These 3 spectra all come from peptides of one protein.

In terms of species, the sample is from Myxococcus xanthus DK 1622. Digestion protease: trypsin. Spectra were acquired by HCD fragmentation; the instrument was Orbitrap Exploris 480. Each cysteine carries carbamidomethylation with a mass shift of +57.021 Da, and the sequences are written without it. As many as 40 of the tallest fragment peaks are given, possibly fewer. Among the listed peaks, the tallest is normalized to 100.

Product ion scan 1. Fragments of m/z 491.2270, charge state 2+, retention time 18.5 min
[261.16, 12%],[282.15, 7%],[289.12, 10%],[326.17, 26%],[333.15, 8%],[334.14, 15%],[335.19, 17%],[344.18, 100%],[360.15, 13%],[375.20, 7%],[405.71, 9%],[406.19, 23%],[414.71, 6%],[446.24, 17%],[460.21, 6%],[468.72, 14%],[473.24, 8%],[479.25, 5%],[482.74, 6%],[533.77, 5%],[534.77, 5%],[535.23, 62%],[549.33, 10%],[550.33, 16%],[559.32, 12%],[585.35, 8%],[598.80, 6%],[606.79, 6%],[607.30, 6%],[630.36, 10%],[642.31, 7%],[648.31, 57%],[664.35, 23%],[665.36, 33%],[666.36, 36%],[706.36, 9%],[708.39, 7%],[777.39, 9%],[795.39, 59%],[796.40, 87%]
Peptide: DAFLEACR (99%)
Explained peaks: 334.14 b3, 406.19 y3, 535.23 y4, 648.31 y5, 795.39 y6

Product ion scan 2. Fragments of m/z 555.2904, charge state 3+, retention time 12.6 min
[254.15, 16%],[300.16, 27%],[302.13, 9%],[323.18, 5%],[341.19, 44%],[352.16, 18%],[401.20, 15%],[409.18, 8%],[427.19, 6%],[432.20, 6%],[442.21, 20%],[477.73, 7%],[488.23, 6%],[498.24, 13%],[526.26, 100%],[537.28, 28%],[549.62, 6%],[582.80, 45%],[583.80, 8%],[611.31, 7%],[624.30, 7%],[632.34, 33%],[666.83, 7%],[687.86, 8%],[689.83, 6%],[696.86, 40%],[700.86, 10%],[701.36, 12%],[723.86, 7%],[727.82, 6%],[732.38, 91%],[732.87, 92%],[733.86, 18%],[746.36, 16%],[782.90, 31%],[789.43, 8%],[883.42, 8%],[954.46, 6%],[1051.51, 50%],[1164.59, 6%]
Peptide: VTAEVLPAHGEKCPR (99%)
Explained peaks: 254.15 b3-H2O, 300.16 int(AEV), 302.13 int(TAE), 401.20 b4, 432.20 y3, 442.21 y7^2, 477.73 y8^2, 526.26 y9^2, 582.80 y10^2, 632.34 y11^2, 696.86 b13^2, 723.86 y13-NH3^2, 732.38 y13^2, 732.87 y13^2 13C, 746.36 y6, 782.90 y14^2, 883.42 y7, 954.46 y8, 1051.51 y9, 1164.59 y10

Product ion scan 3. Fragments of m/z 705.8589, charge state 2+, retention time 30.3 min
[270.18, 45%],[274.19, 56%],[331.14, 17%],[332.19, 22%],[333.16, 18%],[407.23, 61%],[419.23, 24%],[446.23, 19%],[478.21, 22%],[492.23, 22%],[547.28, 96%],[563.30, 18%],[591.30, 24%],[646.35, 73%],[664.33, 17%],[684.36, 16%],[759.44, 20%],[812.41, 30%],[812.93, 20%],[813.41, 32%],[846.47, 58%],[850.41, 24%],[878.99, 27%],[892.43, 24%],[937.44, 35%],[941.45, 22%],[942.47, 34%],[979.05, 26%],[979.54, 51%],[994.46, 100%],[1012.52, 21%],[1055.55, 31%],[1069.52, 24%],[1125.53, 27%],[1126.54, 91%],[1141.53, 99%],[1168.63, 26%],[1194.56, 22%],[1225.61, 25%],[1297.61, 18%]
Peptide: LGVFGSWEQPYK (99%)
Explained peaks: 270.18 b3, 407.23 y3, 478.21 int(FGSW), 664.33 y5, 850.41 y6, 937.44 y7, 994.46 y8, 1141.53 y9, 1297.61 y11
Likely also present: GVSLDIQRGELVSLVGASGAGK (3+, m/z 705.06): 332.19 y4, 419.23 y5, 547.28 y7, 646.35 y8, 759.44 y9, 846.47 y10, 1055.55 b10, 1168.63 b11

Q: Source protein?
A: Isoleucine--tRNA ligase (ileS, Q1DFE1).

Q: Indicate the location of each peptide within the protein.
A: DAFLEACR (130-137), LGVFGSWEQPYK (154-165), VTAEVLPAHGEKCPR (928-942).

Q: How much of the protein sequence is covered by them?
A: Out of 966 residues, 35; that is 4%.